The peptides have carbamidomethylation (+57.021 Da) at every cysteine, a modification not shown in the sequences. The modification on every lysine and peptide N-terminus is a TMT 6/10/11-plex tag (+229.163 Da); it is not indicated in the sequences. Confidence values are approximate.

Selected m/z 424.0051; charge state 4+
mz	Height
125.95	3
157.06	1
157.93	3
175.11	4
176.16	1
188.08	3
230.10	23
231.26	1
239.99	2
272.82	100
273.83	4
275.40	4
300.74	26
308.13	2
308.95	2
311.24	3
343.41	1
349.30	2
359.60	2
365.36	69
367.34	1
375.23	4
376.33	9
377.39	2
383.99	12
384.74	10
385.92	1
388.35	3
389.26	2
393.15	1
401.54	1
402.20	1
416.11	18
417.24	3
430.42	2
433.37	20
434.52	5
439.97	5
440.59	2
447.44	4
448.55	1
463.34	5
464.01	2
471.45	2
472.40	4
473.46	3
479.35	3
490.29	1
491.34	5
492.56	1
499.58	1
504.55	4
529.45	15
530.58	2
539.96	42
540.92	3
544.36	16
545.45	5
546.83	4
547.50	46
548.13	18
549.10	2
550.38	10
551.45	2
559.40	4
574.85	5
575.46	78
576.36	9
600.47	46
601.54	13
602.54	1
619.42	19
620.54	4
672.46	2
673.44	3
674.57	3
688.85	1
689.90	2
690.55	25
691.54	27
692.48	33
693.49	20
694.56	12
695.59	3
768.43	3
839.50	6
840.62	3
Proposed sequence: AEVAPAAPAAAPAK [0.99]
Modifications: only the fixed ones
Molecular formula: C71[13C]8H131N17[15N]2O21
Calculated mass: 1691.9976 Da
Precursor error: -3.7 ppm
Intensity explained: 49%
Backbone bonds with an ion: 8 of 13
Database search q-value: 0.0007
Order taken from the database: A1-V3, P5-A6, P8-A10
Explained peaks:
mz,ion
272.82,y3++
575.46,b11++
547.50,y10++
600.47,b4
539.96,b10++
300.74,b4++
544.36,y3
529.45,b3
601.54,b4 M+1
384.74,b6++
376.33,y1
839.50,b7
463.34,y8++
545.45,y3 M+1
447.44,y2
840.62,b7 M+1
768.43,b6
377.39,y1 M+1
530.58,b3 M+1
448.55,y2 M+1

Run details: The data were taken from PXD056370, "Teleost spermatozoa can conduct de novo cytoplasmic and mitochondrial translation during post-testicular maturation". Taxonomy: Sparus aurata. Proteins were proteolysed with trypsin. MS/MS fragmentation: CID. Fragment m/z values are accurate only to about 0.5.